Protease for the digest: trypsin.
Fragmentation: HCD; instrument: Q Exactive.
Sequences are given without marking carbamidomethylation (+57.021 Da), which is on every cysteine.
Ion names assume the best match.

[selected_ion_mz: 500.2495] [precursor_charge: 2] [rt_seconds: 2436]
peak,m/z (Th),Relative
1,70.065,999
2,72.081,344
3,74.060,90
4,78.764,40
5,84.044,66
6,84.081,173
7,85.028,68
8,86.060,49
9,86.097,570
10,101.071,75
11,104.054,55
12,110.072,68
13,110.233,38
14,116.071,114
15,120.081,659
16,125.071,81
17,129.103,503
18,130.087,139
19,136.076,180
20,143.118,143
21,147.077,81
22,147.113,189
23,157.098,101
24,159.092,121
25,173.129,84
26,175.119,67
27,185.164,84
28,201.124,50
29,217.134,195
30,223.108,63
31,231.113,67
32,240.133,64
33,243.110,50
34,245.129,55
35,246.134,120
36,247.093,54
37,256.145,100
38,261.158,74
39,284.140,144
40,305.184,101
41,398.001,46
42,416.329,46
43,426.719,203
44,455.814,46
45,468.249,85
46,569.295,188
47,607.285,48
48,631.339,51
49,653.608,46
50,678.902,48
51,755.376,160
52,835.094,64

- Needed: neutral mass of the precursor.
  Using (m/z − 1.00728) × 2, the mass is 998.484 Da.

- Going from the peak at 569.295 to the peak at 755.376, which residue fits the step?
  Gap: 186.081 | Match: tryptophan (W) | Residue mass: 186.079

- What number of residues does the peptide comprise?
  8 residues long.

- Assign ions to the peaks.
  70.065: imm. P
74.060: imm. T
84.081: imm. K-17
120.081: imm. F
129.103: y1-18
130.087: y1-17
136.076: imm. Y
147.113: y1
159.092: imm. W
201.124: y2-17
217.134: a2
245.129: b2
256.145: internal-PW-28
284.140: internal-PW
305.184: y3
426.719: y7^2+
468.249: y4
569.295: y5
755.376: y6

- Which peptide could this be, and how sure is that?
  FPWTYSAK [almost certain]

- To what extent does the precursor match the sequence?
  The error is -1.7 ppm relative to the theoretical m/z of 500.2504.

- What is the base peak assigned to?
  m/z 70.065 is imm. P: the immonium ion of proline.

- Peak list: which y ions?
  y1, y3, y4, y5, y6 and y7.